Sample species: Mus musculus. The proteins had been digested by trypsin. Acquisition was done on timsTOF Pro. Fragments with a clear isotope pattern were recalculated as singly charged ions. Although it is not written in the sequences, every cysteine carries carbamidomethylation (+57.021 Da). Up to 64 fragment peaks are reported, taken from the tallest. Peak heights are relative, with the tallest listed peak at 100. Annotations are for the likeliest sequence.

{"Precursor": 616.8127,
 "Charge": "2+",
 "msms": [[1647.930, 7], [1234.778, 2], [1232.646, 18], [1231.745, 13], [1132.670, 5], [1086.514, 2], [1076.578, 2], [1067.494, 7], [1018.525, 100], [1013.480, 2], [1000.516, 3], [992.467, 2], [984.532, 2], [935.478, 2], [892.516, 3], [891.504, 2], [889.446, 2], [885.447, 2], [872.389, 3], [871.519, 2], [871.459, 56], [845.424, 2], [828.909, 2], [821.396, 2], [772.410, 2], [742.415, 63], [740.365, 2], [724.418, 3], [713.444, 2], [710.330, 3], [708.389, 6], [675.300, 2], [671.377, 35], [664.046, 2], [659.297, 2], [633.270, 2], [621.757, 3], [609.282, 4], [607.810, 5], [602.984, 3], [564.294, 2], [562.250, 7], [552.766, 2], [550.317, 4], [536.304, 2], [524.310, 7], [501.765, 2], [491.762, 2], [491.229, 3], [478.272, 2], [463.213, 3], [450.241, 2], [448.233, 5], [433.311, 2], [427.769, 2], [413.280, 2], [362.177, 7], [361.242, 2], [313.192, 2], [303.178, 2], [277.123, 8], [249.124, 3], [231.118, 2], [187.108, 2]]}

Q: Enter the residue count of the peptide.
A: 9 residues long.

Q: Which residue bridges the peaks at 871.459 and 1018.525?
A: The observed gap, 147.066, agrees with the residue mass of phenylalanine (F), 147.068.

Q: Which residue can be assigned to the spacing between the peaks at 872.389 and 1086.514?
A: The peaks are 214.125 apart, matching lysine (K) with hydroxyisobutyrylation with residue mass 214.132.

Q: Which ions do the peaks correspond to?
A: [(361.242, "y2+ +K(hib)K"), (524.310, "y3+ +Y"), (671.377, "y4+ +F"), (742.415, "y5+ +A"), (871.459, "y6+ +E"), (1018.525, "y7+ +F"), (362.177, "b3+ +DVF"), (562.250, "b5+ +EA"), (872.389, "b7+ +FY"), (1086.514, "b8+ +K(hib)"), (1000.516, "y7-H2O+"), (187.108, "a2+"), (607.810, "prec-H2O++")]

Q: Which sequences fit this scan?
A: DVFEAFYK(hib)K
Match probability: 85%
Other candidates: none